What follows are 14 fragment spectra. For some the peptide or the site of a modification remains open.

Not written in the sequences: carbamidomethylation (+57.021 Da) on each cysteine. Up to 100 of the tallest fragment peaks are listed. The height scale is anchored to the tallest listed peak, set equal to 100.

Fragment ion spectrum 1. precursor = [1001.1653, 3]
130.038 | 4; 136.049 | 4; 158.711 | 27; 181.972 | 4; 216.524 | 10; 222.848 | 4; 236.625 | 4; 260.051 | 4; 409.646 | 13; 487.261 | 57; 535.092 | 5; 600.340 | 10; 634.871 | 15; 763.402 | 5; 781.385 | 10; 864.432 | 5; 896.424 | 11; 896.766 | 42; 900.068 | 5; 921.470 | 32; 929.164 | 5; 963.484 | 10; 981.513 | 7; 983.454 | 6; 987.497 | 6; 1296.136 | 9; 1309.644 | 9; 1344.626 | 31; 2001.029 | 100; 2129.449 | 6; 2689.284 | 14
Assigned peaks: 487.261 -> y5, 600.340 -> y6, 763.402 -> y7, 921.470 -> y9, 1309.644 -> y13, 981.513 -> b10, 896.424 -> y18-NH3 2+, 864.432 -> b9-H2O, 963.484 -> b10-H2O
Top candidate: SIPEQANAAVPDSVALESDSVGTYLPGASR
Posterior probability: 60%
Next best: none found
Measured neutral mass: 3000.474 Da

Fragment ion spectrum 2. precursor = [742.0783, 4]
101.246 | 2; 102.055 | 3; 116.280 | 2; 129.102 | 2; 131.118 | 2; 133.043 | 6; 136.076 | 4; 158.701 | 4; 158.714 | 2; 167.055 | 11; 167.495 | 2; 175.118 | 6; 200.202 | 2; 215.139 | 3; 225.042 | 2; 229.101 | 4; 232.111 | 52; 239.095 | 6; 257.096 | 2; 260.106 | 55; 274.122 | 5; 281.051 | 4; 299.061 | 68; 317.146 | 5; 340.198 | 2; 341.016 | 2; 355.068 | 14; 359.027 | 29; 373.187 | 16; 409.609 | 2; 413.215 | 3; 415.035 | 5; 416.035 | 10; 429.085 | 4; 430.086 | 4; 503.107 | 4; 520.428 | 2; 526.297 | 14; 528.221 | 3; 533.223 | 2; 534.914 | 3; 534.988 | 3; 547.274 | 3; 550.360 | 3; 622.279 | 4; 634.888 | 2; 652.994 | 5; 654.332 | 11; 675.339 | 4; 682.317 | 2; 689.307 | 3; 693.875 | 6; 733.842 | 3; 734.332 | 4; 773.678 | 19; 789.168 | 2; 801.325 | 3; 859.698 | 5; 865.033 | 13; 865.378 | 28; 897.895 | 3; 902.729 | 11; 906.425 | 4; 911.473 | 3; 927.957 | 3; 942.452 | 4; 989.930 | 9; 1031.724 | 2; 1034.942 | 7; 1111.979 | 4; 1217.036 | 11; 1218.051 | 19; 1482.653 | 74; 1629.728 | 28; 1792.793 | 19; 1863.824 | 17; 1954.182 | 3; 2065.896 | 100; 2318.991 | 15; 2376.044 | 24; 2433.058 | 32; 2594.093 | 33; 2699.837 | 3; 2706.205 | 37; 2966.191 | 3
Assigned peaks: 175.118 -> y1, 547.274 -> y4, 675.339 -> y5, 733.842 -> y11 2+, 1629.728 -> y12, 1792.793 -> y13, 1863.824 -> y14, 989.930 -> y15 2+, 2065.896 -> y16, 689.307 -> y16 3+, 2318.991 -> y19, 773.678 -> y19 3+, 2376.044 -> y20, 2433.058 -> y21, 1217.036 -> y21 2+, 865.033 -> y22 3+, 2706.205 -> y23, 902.729 -> y23 3+, 260.106 -> b2, 373.187 -> b3, 533.223 -> b4, 801.325 -> b8, 133.043 -> a1, 232.111 -> a2, 215.139 -> int. TI, 274.122 -> int. IC, 102.055 -> Imm-E, 136.076 -> Imm-Y
Top candidate: CVICGGPGVSDAYYCKECTIQEKDR
Posterior probability: 99%
Next best: none found
Elemental formula: C122H193N35O43S4 | Precursor mass error: -1.1 ppm | Measured neutral mass: 2964.284 Da

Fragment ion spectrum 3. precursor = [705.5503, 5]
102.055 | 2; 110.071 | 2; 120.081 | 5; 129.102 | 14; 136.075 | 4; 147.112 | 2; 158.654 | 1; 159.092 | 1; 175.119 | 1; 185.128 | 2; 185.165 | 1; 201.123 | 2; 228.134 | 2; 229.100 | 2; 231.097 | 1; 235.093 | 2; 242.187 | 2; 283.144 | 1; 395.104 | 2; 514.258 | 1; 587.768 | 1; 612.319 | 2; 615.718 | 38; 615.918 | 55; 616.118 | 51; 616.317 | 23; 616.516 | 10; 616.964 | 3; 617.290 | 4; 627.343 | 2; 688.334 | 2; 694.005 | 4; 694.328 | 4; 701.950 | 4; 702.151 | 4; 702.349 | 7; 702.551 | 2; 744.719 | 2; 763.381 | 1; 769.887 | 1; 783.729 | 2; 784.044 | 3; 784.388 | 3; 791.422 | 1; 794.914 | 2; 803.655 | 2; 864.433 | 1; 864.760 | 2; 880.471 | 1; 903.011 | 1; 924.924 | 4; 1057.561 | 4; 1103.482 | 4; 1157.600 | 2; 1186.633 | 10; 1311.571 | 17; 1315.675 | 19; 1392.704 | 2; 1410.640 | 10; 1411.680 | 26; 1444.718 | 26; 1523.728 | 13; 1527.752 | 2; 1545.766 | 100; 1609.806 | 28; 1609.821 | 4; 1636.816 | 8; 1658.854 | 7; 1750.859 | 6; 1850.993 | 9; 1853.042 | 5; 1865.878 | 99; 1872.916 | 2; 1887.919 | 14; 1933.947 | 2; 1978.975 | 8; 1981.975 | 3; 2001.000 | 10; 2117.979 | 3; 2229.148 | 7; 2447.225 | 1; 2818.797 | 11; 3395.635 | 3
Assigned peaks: 175.119 -> y1, 1186.633 -> y10, 1315.675 -> y11, 1444.718 -> y12, 1545.766 -> y13, 1658.854 -> y14, 1887.919 -> y16, 2001.000 -> y17, 1057.561 -> y18 2+, 3395.635 -> y29, 1103.482 -> b9, 587.768 -> b10 2+, 1311.571 -> b11, 1410.640 -> b12, 1523.728 -> b13, 1636.816 -> b14, 1750.859 -> b15, 1865.878 -> b16, 1978.975 -> b17, 694.005 -> b18 3+, 1527.752 -> y13-H2O, 924.924 -> b16-NH3 2+, 701.950 -> precursor-H2O 5+, 702.151 -> precursor-NH3 5+, 201.123 -> int. SL, 228.134 -> int. LN, 231.097 -> int. TE, 102.055 -> Imm-E, 110.071 -> Imm-H, 702.349 -> precursor-NH3 5+ M+1, 702.551 -> precursor-NH3 5+ M+2
Top candidate: KGEREEMQDAHVILNDITEECRPPSSLITR
Posterior probability: 90%
Next best: none found
Elemental formula: C146H243N45O52S2 | Precursor mass error: -1.2 ppm | Measured neutral mass: 3522.715 Da

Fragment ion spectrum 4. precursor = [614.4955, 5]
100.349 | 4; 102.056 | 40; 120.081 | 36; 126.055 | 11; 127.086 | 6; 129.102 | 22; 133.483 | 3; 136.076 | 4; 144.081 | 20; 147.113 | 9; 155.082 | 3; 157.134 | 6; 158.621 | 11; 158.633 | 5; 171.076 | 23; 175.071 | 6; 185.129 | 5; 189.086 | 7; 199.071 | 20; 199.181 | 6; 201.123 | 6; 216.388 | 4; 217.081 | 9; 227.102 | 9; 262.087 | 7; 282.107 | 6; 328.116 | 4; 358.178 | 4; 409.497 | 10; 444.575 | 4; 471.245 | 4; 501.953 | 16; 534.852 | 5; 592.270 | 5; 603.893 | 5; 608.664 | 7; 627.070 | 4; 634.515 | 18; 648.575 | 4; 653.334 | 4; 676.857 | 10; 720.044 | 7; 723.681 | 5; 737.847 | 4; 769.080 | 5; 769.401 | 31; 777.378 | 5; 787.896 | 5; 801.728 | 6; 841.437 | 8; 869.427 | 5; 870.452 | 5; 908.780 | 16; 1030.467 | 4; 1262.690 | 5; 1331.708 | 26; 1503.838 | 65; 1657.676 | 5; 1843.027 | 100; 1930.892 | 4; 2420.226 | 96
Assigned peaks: 147.113 -> y1, 1331.708 -> y11, 444.575 -> y11 3+, 787.896 -> y13 2+, 720.044 -> y18 3+, 2420.226 -> y20, 217.081 -> b2, 129.102 -> y1-H2O, 199.071 -> b2-H2O, 328.116 -> b3-H2O, 102.056 -> a1, 189.086 -> a2, 120.081 -> Imm-F
Top candidate: ESEDSTDFNDKILNEPLKHSDFFNVK
Posterior probability: 90%
Next best: none found
Elemental formula: C135H202N34O48 | Precursor mass error: +0.0 ppm | Measured neutral mass: 3067.441 Da

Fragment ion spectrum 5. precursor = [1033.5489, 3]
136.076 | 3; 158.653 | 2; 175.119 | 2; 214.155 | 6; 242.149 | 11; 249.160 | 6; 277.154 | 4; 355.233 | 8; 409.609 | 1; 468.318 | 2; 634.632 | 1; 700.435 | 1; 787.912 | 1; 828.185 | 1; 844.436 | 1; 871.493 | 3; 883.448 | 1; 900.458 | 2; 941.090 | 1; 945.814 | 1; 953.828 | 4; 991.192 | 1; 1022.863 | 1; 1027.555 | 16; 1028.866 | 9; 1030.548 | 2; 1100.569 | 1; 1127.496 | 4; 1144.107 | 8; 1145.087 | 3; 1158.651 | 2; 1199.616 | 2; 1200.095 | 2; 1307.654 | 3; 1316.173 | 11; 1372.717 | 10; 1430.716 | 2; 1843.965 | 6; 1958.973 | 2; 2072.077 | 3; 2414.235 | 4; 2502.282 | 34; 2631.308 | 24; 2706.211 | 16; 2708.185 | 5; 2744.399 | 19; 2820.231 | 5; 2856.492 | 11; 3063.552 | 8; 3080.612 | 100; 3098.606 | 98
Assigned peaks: 175.119 -> y1, 700.435 -> y6, 1030.548 -> y9, 1158.651 -> y10, 1843.965 -> y17, 2072.077 -> y19, 1100.569 -> y20 2+, 1144.107 -> y21 2+, 2502.282 -> y23, 2631.308 -> y24, 1316.173 -> y24 2+, 2744.399 -> y25, 1372.717 -> y25 2+, 242.149 -> b2, 355.233 -> b3, 468.318 -> b4, 1027.555 -> b9, 1200.095 -> b22 2+, 1199.616 -> y22-NH3 2+, 1307.654 -> y24-NH3 2+, 214.155 -> a2
Top candidate: QLLLESQSQLDAAKSEAQKQSDELALVR
Posterior probability: 90%
Next best: none found
Elemental formula: C131H224N38O48 | Precursor mass error: -0.2 ppm | Measured neutral mass: 3097.625 Da

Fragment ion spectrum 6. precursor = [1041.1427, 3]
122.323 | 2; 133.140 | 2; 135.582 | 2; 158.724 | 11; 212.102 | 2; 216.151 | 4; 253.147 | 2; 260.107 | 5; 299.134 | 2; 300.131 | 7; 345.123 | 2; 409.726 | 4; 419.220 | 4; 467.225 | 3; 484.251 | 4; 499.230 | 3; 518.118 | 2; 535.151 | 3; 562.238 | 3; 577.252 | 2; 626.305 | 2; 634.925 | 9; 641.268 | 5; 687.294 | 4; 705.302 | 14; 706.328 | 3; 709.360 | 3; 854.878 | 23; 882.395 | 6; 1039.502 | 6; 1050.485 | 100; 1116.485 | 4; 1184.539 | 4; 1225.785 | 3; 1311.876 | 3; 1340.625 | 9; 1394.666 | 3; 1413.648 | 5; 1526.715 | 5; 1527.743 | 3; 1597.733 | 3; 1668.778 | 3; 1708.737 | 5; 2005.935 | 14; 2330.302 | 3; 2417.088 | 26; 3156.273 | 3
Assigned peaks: 419.220 -> y4, 882.395 -> y8, 1050.485 -> y10, 1708.737 -> y16, 854.878 -> y16 2+, 2005.935 -> y19, 2417.088 -> y22, 260.107 -> b2, 705.302 -> b6, 1116.485 -> b9, 1413.648 -> b12, 687.294 -> b6-H2O, 212.102 -> int. PN, 299.134 -> int. PNS, 345.123 -> int. PCS, 499.230 -> int. PWQS, 709.360 -> int. PWQSPL
Top candidate: MQPNSFPWQSPLPCSNSLPATCTTGQSK
Posterior probability: 90%
Next best: none found
Elemental formula: C133H205N37O44S3 | Precursor mass error: -1.3 ppm | Measured neutral mass: 3120.406 Da

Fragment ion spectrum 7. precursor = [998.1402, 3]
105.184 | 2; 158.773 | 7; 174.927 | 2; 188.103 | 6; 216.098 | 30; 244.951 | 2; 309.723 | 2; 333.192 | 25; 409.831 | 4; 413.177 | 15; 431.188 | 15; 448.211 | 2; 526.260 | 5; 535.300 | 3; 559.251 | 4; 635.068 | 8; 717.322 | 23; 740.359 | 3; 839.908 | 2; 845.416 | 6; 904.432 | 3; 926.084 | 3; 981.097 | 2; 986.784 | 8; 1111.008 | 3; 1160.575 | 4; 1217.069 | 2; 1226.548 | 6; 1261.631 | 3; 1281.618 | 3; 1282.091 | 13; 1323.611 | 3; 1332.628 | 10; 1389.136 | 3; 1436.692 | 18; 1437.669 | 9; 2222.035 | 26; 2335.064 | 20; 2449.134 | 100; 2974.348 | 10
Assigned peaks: 333.192 -> y2, 448.211 -> y3, 717.322 -> y6, 845.416 -> y7, 1160.575 -> y10, 1261.631 -> y11, 740.359 -> y13 2+, 839.908 -> y15 2+, 2335.064 -> y21, 2449.134 -> y22, 1281.618 -> y23 2+, 1389.136 -> y25 2+, 216.098 -> b2, 431.188 -> b4, 1323.611 -> y24-NH3 2+, 413.177 -> b4-H2O, 526.260 -> b5-H2O, 188.103 -> a2
Top candidate: NTNTINNGTQQQAQSMTTTIKPGDDWK
Posterior probability: 90%
Next best: none found
Elemental formula: C123H198N38O47S | Precursor mass error: -0.2 ppm | Measured neutral mass: 2991.399 Da

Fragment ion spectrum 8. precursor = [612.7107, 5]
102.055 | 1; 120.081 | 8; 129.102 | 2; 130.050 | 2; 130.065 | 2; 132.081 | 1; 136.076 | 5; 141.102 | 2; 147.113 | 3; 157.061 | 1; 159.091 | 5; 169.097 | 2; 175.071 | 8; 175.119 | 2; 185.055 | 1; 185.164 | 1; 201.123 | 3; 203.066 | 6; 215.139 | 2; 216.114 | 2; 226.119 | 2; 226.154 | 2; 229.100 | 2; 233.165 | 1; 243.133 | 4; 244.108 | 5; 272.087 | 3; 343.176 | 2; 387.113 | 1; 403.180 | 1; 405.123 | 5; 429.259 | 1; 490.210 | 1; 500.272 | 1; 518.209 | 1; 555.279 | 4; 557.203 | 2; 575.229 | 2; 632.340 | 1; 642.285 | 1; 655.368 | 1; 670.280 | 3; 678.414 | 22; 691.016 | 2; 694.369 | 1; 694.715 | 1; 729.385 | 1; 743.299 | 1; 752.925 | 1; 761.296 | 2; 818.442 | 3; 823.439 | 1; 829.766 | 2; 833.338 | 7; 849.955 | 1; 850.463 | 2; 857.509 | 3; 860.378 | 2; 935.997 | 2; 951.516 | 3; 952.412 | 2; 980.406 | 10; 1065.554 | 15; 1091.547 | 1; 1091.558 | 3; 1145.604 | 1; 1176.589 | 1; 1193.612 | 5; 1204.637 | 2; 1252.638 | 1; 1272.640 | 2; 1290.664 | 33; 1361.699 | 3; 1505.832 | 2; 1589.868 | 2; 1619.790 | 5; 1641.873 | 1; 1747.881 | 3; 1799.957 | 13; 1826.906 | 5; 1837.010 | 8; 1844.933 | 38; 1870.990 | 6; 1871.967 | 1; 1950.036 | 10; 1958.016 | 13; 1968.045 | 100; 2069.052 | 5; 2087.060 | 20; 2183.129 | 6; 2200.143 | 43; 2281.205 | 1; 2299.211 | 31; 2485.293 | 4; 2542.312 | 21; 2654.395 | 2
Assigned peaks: 175.119 -> y1, 678.414 -> y5, 951.516 -> y8, 1065.554 -> y9, 1193.612 -> y10, 1290.664 -> y11, 1361.699 -> y12, 1619.790 -> y14, 1747.881 -> y15, 1844.933 -> y16, 1958.016 -> y17, 2087.060 -> y18, 2200.143 -> y19, 2299.211 -> y20, 2485.293 -> y21, 2542.312 -> y22, 203.066 -> b2, 405.123 -> b4, 518.209 -> b5, 575.229 -> b6, 860.378 -> b8, 1176.589 -> y10-NH3, 2069.052 -> y18-H2O, 2183.129 -> y19-NH3, 2281.205 -> y20-H2O, 185.055 -> b2-H2O, 272.087 -> b3-H2O, 387.113 -> b4-H2O, 743.299 -> b7-H2O, 175.071 -> a2, 141.102 -> int. AP-CO, 169.097 -> int. AP, 215.139 -> int. LE-CO, 216.114 -> int. GW-CO, 226.119 -> int. PQ, 226.154 -> int. PK, 243.133 -> int. LE, 244.108 -> int. GW, 343.176 -> int. GWV, 403.180 -> int. SSDI, 555.279 -> int. PKEEA, 102.055 -> Imm-E, 159.091 -> Imm-W
Top candidate: DSSDIGWVLELPKEEAPQNGTDHRLPR
Posterior probability: 99%
Next best: none found
Elemental formula: C132H207N39O45 | Precursor mass error: +2.1 ppm | Measured neutral mass: 3058.517 Da

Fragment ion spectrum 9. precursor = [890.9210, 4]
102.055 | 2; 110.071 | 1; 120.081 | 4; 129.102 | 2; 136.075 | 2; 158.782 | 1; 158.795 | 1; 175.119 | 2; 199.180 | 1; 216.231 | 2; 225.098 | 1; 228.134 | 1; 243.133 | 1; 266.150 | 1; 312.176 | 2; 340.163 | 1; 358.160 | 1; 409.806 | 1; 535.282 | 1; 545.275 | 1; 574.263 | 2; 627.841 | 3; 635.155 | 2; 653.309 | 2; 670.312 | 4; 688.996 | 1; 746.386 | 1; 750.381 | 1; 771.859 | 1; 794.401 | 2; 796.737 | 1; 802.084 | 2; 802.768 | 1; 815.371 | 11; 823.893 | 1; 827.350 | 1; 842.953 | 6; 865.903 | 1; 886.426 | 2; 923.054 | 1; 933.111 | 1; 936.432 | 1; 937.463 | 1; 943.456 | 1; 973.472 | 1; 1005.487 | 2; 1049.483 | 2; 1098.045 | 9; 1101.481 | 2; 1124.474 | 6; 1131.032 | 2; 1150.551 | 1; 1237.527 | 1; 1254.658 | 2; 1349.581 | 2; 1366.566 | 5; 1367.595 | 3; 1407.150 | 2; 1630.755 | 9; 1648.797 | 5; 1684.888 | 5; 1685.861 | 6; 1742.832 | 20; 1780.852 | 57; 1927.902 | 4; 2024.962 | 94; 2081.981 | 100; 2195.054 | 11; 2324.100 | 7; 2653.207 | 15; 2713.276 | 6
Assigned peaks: 175.119 -> y1, 771.859 -> y13 2+, 815.371 -> y14 2+, 1742.832 -> y15, 1927.902 -> y17, 2024.962 -> y18, 2081.981 -> y19, 2195.054 -> y20, 1098.045 -> y20 2+, 2324.100 -> y21, 1124.474 -> b10, 1349.581 -> b12-NH3, 886.426 -> precursor-H2O 4+, 243.133 -> int. LE, 340.163 -> int. GPGQ, 358.160 -> int. DLE, 102.055 -> Imm-E, 120.081 -> Imm-F, 136.075 -> Imm-Y
Top candidate: ISENSYSLDDLEIGPGQLSSSTFDSEKNESRR
Posterior probability: 90%
Next best: none found
Elemental formula: C148H234N42O60 | Precursor mass error: -0.0 ppm | Measured neutral mass: 3559.655 Da

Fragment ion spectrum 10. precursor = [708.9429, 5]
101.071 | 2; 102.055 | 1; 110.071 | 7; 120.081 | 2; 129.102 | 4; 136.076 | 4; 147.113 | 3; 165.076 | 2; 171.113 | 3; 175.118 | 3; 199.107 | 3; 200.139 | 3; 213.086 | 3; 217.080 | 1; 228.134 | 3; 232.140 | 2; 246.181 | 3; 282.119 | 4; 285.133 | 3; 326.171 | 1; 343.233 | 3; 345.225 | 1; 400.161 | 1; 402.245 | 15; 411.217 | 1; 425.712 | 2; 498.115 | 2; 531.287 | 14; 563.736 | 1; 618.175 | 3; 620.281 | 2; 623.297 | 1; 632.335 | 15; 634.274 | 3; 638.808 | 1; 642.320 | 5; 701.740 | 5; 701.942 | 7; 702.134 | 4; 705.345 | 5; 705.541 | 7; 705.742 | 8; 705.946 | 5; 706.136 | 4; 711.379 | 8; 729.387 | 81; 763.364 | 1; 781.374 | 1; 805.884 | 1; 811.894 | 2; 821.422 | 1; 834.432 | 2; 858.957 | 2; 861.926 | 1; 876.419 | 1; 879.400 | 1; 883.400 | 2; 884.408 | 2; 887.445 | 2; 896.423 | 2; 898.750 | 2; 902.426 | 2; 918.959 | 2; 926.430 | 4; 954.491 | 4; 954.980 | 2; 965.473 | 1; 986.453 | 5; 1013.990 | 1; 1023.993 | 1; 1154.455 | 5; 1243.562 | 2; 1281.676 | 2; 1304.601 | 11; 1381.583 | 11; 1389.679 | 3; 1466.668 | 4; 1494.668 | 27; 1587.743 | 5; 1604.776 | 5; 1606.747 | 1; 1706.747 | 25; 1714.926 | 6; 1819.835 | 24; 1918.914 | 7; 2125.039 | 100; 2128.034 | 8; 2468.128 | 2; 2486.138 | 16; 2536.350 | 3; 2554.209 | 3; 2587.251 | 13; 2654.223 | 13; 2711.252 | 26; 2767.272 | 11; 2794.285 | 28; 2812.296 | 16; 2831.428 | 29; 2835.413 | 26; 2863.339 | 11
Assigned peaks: 175.118 -> y1, 232.140 -> y2, 345.225 -> y3, 402.245 -> y4, 531.287 -> y5, 632.335 -> y6, 729.387 -> y7, 811.894 -> y16 2+, 282.119 -> b3, 1154.455 -> b12, 634.274 -> b13 2+, 1381.583 -> b14, 1494.668 -> b15, 1706.747 -> b17, 1819.835 -> b18, 1918.914 -> b19, 2486.138 -> b24, 1243.562 -> b24 2+, 2654.223 -> b26, 2711.252 -> b27, 2812.296 -> b28, 711.379 -> y7-H2O, 1604.776 -> y16-H2O, 2468.128 -> b24-H2O, 2794.285 -> b28-H2O, 1466.668 -> a15, 705.345 -> precursor-H2O 5+, 705.541 -> precursor-NH3 5+, 171.113 -> int. GL, 199.107 -> int. TP, 200.139 -> int. IN-CO, 213.086 -> int. PD, 228.134 -> int. IN, 326.171 -> int. LPD, 101.071 -> Imm-Q, 102.055 -> Imm-E, 110.071 -> Imm-H, 120.081 -> Imm-F, 705.742 -> precursor-NH3 5+ M+1, 705.946 -> precursor-NH3 5+ M+2
Top candidate: SGHSDSNGFAGHINLPDLVQQSHSPAGTPTEGLGR
Posterior probability: 99%
Next best: none found
Elemental formula: C149H230N48O53 | Precursor mass error: +0.1 ppm | Measured neutral mass: 3539.678 Da

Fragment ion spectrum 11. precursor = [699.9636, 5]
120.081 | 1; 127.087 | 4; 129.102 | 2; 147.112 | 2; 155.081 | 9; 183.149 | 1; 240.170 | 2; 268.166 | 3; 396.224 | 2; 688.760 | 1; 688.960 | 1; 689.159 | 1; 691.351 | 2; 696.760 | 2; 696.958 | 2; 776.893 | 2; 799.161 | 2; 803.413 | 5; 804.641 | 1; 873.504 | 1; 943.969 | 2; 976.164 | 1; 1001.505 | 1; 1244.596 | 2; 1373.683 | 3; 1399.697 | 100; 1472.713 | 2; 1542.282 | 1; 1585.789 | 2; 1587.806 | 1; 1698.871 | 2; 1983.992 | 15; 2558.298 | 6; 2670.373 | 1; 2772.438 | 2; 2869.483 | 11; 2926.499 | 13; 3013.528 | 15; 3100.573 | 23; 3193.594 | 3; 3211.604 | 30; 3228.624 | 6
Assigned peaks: 147.112 -> y1, 873.504 -> y7, 2558.298 -> y20, 2772.438 -> y22, 2869.483 -> y23, 2926.499 -> y24, 976.164 -> y24 3+, 3013.528 -> y25, 3100.573 -> y26, 3228.624 -> y27, 155.081 -> b2, 268.166 -> b3, 396.224 -> b4, 129.102 -> y1-H2O, 1542.282 -> y26-NH3 2+, 3211.604 -> y27-NH3, 127.087 -> a2, 240.170 -> a3
Top candidate: GPIQSSGPTIQDYLNRPRPTWEEVKEQLEK
Posterior probability: 90%
Next best: none found
Elemental formula: C154H243N43O50 | Precursor mass error: +0.6 ppm | Measured neutral mass: 3494.782 Da

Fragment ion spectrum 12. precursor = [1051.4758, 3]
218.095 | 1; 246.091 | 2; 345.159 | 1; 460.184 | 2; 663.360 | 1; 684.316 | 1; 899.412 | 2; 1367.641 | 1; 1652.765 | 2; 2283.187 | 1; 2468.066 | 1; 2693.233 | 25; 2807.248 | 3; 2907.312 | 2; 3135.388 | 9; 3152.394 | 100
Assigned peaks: 663.360 -> y6, 1367.641 -> y12, 684.316 -> y12 2+, 1652.765 -> y15, 2468.066 -> y22, 2693.233 -> y24, 2907.312 -> y26, 246.091 -> b2, 345.159 -> b3, 460.184 -> b4, 218.095 -> a2, 3152.394 -> precursor
Top candidate: NMVDPKDIDDDLEGEVTEECGKFGAVNR
Posterior probability: 90%
Next best: none found
Elemental formula: C130H206N36O51S2 | Precursor mass error: -0.6 ppm | Measured neutral mass: 3151.406 Da

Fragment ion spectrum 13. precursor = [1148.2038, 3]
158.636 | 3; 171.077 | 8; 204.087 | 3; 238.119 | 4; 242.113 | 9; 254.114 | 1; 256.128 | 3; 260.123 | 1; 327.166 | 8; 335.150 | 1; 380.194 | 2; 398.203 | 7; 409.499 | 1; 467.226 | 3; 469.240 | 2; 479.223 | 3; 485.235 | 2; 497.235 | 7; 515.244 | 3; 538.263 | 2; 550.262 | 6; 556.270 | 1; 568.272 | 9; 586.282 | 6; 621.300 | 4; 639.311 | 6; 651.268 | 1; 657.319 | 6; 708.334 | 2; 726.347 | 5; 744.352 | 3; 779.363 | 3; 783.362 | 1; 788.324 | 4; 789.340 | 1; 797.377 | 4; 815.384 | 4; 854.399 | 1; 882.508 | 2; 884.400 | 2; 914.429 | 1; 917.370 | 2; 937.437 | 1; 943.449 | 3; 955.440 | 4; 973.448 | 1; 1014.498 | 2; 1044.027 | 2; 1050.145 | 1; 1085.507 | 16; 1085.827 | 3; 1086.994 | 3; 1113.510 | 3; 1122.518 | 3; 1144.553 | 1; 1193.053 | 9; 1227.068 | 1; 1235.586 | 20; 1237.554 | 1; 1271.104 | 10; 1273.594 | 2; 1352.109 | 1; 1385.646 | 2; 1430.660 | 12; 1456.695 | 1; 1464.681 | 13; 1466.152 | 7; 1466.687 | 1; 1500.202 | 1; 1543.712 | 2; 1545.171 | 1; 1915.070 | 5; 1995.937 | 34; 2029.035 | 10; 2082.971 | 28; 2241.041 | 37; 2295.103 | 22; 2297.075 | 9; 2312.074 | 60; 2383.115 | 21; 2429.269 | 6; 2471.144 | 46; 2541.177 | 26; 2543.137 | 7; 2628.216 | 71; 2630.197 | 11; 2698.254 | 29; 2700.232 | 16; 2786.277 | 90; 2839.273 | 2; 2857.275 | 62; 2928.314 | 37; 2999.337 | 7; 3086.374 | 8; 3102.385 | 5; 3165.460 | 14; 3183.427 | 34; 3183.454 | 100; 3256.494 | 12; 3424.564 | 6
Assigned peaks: 335.150 -> y2, 651.268 -> y5, 788.324 -> y6, 917.370 -> y7, 1385.646 -> y11, 1456.695 -> y12, 914.429 -> y17 2+, 1995.937 -> y19, 2082.971 -> y20, 1085.507 -> y21 2+, 2241.041 -> y22, 2312.074 -> y23, 2383.115 -> y24, 1235.586 -> y25 2+, 2541.177 -> y26, 1271.104 -> y26 2+, 2628.216 -> y27, 2786.277 -> y29, 2857.275 -> y30, 2928.314 -> y31, 1464.681 -> y31 2+, 2999.337 -> y32, 1500.202 -> y32 2+, 3086.374 -> y33, 1543.712 -> y33 2+, 3183.454 -> y34, 260.123 -> b3, 515.244 -> b6, 586.282 -> b7, 657.319 -> b8, 744.352 -> b9, 815.384 -> b10, 973.448 -> b12, 1273.594 -> b16, 1227.068 -> y25-NH3 2+, 2839.273 -> y30-H2O, 3165.460 -> y34-H2O, 171.077 -> b2-H2O, 242.113 -> b3-H2O, 497.235 -> b6-H2O, 568.272 -> b7-H2O, 639.311 -> b8-H2O, 726.347 -> b9-H2O, 797.377 -> b10-H2O, 884.400 -> b11-H2O, 955.440 -> b12-H2O, 1113.510 -> b14-H2O, 238.119 -> int. APS-H2O, 256.128 -> int. APS, 327.166 -> int. APSA, 380.194 -> int. LEH, 398.203 -> int. PSAAA, 485.235 -> int. PSAAAS
Top candidate: STAPSAAASASASAAASSPAGGGAEALELLEHCGVCR
Posterior probability: 99%
Next best: none found
Elemental formula: C139H228N44O54S2 | Precursor mass error: +0.2 ppm | Measured neutral mass: 3441.590 Da

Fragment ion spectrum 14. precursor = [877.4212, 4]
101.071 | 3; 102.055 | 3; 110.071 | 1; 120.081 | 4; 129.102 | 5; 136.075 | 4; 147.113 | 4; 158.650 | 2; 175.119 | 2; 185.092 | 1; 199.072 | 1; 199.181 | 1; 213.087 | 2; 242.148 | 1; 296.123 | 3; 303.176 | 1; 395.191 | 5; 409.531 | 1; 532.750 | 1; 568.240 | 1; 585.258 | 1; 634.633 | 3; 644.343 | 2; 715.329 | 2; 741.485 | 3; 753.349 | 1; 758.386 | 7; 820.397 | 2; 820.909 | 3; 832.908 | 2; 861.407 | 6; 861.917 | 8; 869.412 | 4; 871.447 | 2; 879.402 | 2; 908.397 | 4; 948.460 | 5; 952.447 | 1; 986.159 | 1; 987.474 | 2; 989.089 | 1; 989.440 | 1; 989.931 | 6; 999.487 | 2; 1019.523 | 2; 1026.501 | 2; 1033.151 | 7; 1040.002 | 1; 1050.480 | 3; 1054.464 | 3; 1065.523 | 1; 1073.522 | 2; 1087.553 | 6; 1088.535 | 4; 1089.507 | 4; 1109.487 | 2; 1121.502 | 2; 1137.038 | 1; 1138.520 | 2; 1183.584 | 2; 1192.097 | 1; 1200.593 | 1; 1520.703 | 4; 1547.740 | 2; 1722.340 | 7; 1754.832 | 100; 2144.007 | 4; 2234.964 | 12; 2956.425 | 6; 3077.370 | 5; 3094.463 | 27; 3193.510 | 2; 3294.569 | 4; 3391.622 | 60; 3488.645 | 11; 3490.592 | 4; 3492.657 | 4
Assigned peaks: 147.113 -> y1, 741.485 -> y7, 2144.007 -> y18, 1137.038 -> y19 2+, 3094.463 -> y26, 1547.740 -> y26 2+, 3193.510 -> y27, 3294.569 -> y28, 3391.622 -> y29, 213.087 -> b2, 1121.502 -> b10, 3077.370 -> b26, 129.102 -> y1-H2O, 296.123 -> b3-H2O, 395.191 -> b4-H2O, 185.092 -> a2, 102.055 -> Imm-E, 110.071 -> Imm-H
Top candidate: DPTVHDDVLELEMDELNRHECM(+15.99)APLTALVK
Posterior probability: 70%
Next best: DPTVHDDVLELEM(+15.99)DELNRHECMAPLTALVK, 20%
These differ only in where the modification sits.
Measured neutral mass: 3505.656 Da

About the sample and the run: Organism of origin: Homo sapiens. Protease used: trypsin. The peptides were measured on Q Exactive Plus. The software merged each recognised isotope cluster into one peak at charge 1.